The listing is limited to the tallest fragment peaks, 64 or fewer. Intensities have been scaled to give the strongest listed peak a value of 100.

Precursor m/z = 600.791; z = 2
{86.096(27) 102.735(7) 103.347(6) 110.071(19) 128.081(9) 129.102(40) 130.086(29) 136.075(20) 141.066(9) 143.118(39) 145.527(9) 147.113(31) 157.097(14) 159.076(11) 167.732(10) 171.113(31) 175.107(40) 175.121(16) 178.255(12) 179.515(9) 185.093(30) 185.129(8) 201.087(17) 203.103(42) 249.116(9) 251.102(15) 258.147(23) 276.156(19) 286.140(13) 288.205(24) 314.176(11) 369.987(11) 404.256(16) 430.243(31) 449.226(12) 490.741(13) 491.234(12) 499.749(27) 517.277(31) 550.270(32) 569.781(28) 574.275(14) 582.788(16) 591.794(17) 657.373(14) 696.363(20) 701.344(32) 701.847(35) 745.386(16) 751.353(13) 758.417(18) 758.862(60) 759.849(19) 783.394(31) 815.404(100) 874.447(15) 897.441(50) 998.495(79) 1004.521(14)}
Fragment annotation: 129.102 (y1-H2O) | 130.086 (y1-NH3) | 136.075 (imm(Y)) | 147.113 (y1) | 175.107 (a2) | 185.093 (b2-H2O) | 203.103 (b2) | 258.147 (y2-H2O) | 276.156 (y2) | 286.140 (b3-H2O) | 404.256 (y3) | 449.226 (y7^2) | 490.741 (y8-H2O^2) | 491.234 (y8-NH3^2) | 499.749 (y8^2) | 550.270 (y9^2) | 591.794 (precursor-H2O^2) | 696.363 (y5) | 783.394 (y6) | 897.441 (y7) | 998.495 (y8)
Best hit: TTTNSYEKEK 0.99
Modified residues: none | Chemical formula: C50H81N13O21 | Calculated monoisotopic mass: 1199.5670 Da | Explained intensity: 44% | Cleavages seen: 8 of 9 | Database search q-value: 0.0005 | Neutral mass: 1199.567 Da | Cleavage: one end was not made by the enzyme | Order not fixed by the main ion series: Y6-E7

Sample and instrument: Sample conditions: organism: Saccharomyces cerevisiae. The protein sample was treated with trypsin for digestion. Fragmentation | HCD.